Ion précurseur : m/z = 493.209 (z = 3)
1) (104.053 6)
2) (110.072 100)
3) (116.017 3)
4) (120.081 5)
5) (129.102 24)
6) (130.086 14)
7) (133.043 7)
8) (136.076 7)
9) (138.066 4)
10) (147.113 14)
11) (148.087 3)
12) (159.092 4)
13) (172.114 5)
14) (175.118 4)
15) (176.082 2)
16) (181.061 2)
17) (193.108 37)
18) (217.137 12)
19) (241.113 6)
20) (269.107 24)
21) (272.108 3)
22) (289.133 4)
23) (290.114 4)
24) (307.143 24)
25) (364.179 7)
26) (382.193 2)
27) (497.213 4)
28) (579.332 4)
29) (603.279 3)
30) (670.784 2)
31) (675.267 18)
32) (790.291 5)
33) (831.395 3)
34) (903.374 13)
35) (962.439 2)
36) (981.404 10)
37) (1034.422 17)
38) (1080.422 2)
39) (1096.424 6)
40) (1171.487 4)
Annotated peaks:
* 147.113 = y1
* 307.143 = y2
* 981.404 = y7
* 1096.424 = y8
* 670.784 = y10^2
* 269.107 = b2
* 382.193 = b3
* 497.213 = b4
* 1171.487 = b9
* 129.102 = y1-H2O
* 130.086 = y1-NH3
* 289.133 = y2-H2O
* 290.114 = y2-NH3
* 364.179 = b3-H2O
* 241.113 = a2
* 104.053 = Imm-M
* 110.072 = Imm-H
* 133.043 = Imm-C(cam)
* 159.092 = Imm-W
Likeliest peptide: HMIDGRWC[Carbamidomethyl]DC[Carbamidomethyl]K (prob. 0.99)
Modifications: carbamidomethylation on C8 and carbamidomethylation on C10
Calculated monoisotopic mass: 1476.6061 Da
Cleavages seen: 6 of 10
Protein: TAR DNA-binding protein 43 (Tardbp, A0A8I6GLU8)
Residues: 166-176
Taxon: Rattus norvegicus
Precursor neutral mass: 1476.605 Da
Residues whose order the peaks leave open: G5-D9

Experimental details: Organism of origin: Rattus norvegicus. Sample conditions: material: primary hippocampal neurons, immunoprecipitate; time: 10 days in vitro. The proteins underwent trypsin digestion. Acquisition was done on Q Exactive HF-X. Fragments with a clear isotope pattern were recalculated as singly charged ions.